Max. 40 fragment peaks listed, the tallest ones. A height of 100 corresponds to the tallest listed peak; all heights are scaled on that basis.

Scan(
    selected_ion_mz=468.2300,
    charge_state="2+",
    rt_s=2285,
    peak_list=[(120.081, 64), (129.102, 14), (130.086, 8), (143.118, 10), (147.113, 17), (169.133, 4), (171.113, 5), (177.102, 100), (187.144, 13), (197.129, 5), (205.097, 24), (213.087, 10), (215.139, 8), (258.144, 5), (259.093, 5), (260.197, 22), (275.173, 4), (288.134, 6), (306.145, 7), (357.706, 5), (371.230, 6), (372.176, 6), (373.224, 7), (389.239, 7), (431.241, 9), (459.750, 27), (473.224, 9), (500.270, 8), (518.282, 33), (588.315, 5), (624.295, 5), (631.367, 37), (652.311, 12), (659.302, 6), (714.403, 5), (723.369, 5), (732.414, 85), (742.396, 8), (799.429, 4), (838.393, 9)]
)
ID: PDVSFDQK (0.90)
Modified residues: none
Molecular formula: C41H62N10O15
Theoretical neutral mass: 934.4396 Da
Error: +6.2 ppm
Intensity explained: 22%
Bond coverage: 5 of 7
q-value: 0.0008
Specificity: one end was not made by the enzyme
Matched peaks: Imm-F 120.08; y1-H2O 129.10; y1-NH3 130.09; y1 147.11; b2 213.09; y2-NH3 258.14; y2 275.17; y5 624.30; y6 723.37; y7 838.39

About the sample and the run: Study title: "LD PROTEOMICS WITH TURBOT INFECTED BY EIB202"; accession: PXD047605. The sample derives from Scophthalmus maximus. The sample: material: liver lipid droplets; time: 48 hours post-injection; treatment: PBS injection (control). Proteins were subjected to digestion with trypsin. These are HCD spectra acquired on Q Exactive HF.